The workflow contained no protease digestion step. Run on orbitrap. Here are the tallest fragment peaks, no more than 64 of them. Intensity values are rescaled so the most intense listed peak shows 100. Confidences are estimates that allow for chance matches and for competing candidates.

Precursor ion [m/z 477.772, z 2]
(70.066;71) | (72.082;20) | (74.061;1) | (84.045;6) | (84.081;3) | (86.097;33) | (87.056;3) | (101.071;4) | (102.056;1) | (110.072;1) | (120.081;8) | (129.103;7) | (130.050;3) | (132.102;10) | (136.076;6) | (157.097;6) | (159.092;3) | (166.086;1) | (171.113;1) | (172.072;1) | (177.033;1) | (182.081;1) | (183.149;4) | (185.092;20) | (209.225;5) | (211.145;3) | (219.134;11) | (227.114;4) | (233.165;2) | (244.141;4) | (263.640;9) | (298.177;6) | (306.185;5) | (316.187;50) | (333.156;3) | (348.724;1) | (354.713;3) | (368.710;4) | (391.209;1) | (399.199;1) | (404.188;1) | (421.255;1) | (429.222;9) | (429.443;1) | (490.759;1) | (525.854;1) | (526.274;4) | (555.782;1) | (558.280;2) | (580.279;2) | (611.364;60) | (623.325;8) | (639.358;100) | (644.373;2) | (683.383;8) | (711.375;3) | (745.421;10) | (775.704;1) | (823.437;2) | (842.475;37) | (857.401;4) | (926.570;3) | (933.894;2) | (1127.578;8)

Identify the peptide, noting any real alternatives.
SRNAPLPSL (confidence 99%)

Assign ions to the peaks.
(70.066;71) [immonium P] | (72.082;20) [none] | (74.061;1) [none] | (84.045;6) [none] | (84.081;3) [none] | (86.097;33) [immonium L/I] | (87.056;3) [immonium N] | (101.071;4) [none] | (102.056;1) [none] | (110.072;1) [none] | (120.081;8) [none] | (129.103;7) [none] | (130.050;3) [none] | (132.102;10) [y1] | (136.076;6) [none] | (157.097;6) [internal-PS-28] | (159.092;3) [none] | (166.086;1) [none] | (171.113;1) [none] | (172.072;1) [none] | (177.033;1) [none] | (182.081;1) [none] | (183.149;4) [internal-PL-28] | (185.092;20) [internal-PS] | (209.225;5) [none] | (211.145;3) [internal-PL] | (219.134;11) [y2] | (227.114;4) [b2-17] | (233.165;2) [none] | (244.141;4) [b2] | (263.640;9) [b5^2+] | (298.177;6) [y3-18] | (306.185;5) [none] | (316.187;50) [y3] | (333.156;3) [none] | (348.724;1) [none] | (354.713;3) [none] | (368.710;4) [b7^2+] | (391.209;1) [none] | (399.199;1) [none] | (404.188;1) [none] | (421.255;1) [none] | (429.222;9) [b4] | (429.443;1) [none] | (490.759;1) [none] | (525.854;1) [none] | (526.274;4) [b5] | (555.782;1) [none] | (558.280;2) [none] | (580.279;2) [none] | (611.364;60) [a6] | (623.325;8) [none] | (639.358;100) [b6] | (644.373;2) [none] | (683.383;8) [none] | (711.375;3) [none] | (745.421;10) [none] | (775.704;1) [none] | (823.437;2) [b8] | (842.475;37) [none] | (857.401;4) [none] | (926.570;3) [none] | (933.894;2) [none] | (1127.578;8) [none]

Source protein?
Myocardin-related transcription factor B (MRTFB, Q9ULH7), residues 827 to 835.

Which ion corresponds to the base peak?
Identity of m/z 639.358: b6 - the first 6 residues (SRNAPL), charge 1+.

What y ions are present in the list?
y1, y2 and y3.